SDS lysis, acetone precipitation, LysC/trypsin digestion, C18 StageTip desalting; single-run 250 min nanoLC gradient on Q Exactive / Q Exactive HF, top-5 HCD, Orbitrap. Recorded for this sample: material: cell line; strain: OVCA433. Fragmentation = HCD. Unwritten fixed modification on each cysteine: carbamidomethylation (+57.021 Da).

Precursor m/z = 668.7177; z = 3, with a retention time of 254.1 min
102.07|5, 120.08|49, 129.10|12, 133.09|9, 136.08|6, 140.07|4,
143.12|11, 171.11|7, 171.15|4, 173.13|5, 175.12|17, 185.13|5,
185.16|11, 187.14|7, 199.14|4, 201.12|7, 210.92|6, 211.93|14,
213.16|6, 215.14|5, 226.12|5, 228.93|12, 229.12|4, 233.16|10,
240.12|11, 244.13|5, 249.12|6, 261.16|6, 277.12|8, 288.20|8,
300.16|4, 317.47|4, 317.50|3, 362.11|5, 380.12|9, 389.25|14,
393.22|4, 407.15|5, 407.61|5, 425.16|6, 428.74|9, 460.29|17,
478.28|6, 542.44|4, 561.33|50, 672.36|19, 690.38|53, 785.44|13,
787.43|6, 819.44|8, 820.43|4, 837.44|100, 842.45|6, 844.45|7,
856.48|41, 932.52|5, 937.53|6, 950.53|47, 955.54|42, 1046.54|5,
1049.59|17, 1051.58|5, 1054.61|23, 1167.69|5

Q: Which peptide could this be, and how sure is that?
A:
1. DKTVLDLAVVLFETATLR (confident, 99%)

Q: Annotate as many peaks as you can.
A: {"y1": 175.12, "y2": 288.20, "y3": 389.25, "y4": 460.29, "y5": 561.33, "y6": 690.38, "y7": 837.44, "y8": 950.53, "y9": 1049.59, "b2": 244.13, "b6": 672.36, "b7": 785.44, "b7++": 393.22, "b8": 856.48, "b8++": 428.74, "b9": 955.54, "b9++": 478.28, "b10": 1054.61, "b11": 1167.69, "y7-H2O": 819.44, "y8-H2O": 932.52, "b2-H2O": 226.12, "b9-H2O": 937.53, "internal-AV-CO": 143.12, "internal-AV": 171.11, "internal-VV-CO": 171.15, "internal-TV-CO": 173.13, "internal-LA": 185.13, "internal-VL-CO": 185.16, "internal-TL-CO": 187.14, "internal-VV": 199.14, "internal-TV": 201.12, "internal-VL": 213.16, "internal-TL": 215.14, "internal-LD": 229.12, "internal-LF-CO": 233.16, "internal-FE-CO": 249.12, "internal-LF": 261.16, "internal-FE": 277.12, "internal-DLA": 300.16, "F immonium": 120.08}

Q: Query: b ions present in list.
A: b2, b6, b7, b8, b9, b10 and b11.

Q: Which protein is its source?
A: Endoplasmin (HSP90B1, P14625), residues 707 to 724.

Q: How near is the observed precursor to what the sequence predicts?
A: Error in ppm: +0.5 (calculated m/z 668.7174).